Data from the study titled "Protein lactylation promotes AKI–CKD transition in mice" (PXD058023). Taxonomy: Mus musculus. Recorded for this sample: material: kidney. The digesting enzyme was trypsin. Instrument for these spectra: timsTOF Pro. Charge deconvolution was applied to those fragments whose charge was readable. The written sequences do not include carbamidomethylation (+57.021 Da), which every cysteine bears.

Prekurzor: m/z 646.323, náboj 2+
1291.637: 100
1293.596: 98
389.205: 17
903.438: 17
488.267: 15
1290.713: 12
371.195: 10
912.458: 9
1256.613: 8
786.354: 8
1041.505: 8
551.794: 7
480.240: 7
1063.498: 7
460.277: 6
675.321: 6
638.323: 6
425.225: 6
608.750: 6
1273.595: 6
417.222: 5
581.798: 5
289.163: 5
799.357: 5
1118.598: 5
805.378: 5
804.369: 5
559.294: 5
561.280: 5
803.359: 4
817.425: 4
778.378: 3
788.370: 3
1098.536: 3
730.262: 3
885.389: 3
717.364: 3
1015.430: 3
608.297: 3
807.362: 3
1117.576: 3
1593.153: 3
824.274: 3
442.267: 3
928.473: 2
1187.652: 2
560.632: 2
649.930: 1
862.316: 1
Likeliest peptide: SSK[hydroxyisobutyryl]VENDGELK
Estimated confidence: probable, 90%
PTMs: hydroxyisobutyrylation on K3; Molecular formula: C53H90N14O23; Calculated monoisotopic mass: 1290.6303 Da; Bonds covered: 5 of 10; From protein: Solute carrier organic anion transporter family member 1A6 (Slco1a6, Q99J94); Location: 657-667; Protein's organism: Mus musculus; Precursor neutral mass: 1290.631 Da; Order not shown by the fragments: D7-K11
Peak assignments: 561.280 [y5], 675.321 [y6], 804.369 [y7], 903.438 [y8], 1117.576 [y9], 559.294 [y9^2], 389.205 [b3], 488.267 [b4], 786.354 [y7-H2O], 371.195 [b3-H2O], 885.389 [b8-H2O], 1015.430 [b9-NH3], 460.277 [a4], 1291.637 [prec], 805.378 [y7 isotope]